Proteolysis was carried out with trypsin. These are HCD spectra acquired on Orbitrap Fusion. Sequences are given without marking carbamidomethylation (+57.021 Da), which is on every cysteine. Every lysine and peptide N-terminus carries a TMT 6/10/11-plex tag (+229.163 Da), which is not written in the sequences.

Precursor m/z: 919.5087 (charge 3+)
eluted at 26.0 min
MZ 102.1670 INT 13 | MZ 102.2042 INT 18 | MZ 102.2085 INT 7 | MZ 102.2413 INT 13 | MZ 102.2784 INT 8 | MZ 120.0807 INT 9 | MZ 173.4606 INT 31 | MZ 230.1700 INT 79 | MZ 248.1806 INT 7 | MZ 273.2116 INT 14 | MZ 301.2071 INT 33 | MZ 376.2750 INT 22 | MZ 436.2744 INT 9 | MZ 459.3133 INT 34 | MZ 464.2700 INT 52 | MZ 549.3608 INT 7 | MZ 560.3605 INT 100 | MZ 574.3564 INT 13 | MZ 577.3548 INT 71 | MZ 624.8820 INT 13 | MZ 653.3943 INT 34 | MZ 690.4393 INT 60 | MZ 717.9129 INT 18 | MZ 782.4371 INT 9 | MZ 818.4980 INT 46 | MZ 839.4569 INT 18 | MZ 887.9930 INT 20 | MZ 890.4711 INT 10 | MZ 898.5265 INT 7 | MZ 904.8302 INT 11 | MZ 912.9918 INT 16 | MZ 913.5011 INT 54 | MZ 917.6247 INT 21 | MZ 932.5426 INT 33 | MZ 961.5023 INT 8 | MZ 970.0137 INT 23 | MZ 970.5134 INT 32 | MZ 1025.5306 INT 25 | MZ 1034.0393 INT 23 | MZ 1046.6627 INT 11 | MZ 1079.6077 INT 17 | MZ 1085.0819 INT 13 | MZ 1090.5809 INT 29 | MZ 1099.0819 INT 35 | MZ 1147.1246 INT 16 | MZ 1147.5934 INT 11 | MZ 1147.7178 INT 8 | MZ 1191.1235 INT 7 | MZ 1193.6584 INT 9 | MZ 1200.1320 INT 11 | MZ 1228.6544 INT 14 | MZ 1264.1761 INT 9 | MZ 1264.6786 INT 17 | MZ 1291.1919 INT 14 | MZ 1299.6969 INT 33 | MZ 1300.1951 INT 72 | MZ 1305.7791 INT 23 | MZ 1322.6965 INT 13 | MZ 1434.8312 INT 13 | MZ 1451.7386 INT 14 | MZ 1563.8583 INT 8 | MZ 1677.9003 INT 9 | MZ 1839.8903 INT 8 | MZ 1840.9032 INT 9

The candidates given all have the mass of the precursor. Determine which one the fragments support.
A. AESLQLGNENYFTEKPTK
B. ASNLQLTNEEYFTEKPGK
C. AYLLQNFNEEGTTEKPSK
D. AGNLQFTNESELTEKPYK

Answer: C

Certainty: 0.99
What each peak is: 376.2750: y1; 560.3605: y3; 917.6247: y4; 459.3133: y4^2; 1046.6627: y5; 1147.7178: y6; 574.3564: y6^2; 624.8820: y7^2; 1305.7791: y8; 653.3943: y8^2; 1434.8312: y9; 717.9129: y9^2; 1563.8583: y10; 782.4371: y10^2; 1677.9003: y11; 839.4569: y11^2; 912.9918: y12^2; 970.0137: y13^2; 1034.0393: y14^2; 1090.5809: y15^2; 1147.1246: y16^2; 1228.6544: y17^2; 301.2071: b1; 464.2700: b2; 577.3548: b3; 690.4393: b4; 818.4980: b5; 932.5426: b6; 1079.6077: b7; 1193.6584: b8; 1322.6965: b9; 1451.7386: b10; 1839.8903: b14; 1099.0819: b15^2; 1191.1235: b17^2; 961.5023: y13-NH3^2; 1025.5306: y14-NH3^2; 273.2116: a1; 436.2744: a2; 549.3608: a3; 913.5011: precursor-H2O^3; 120.0807: imm F; 230.1700: tag ion; 970.5134: y13^2 iso1; 1840.9032: b14 iso1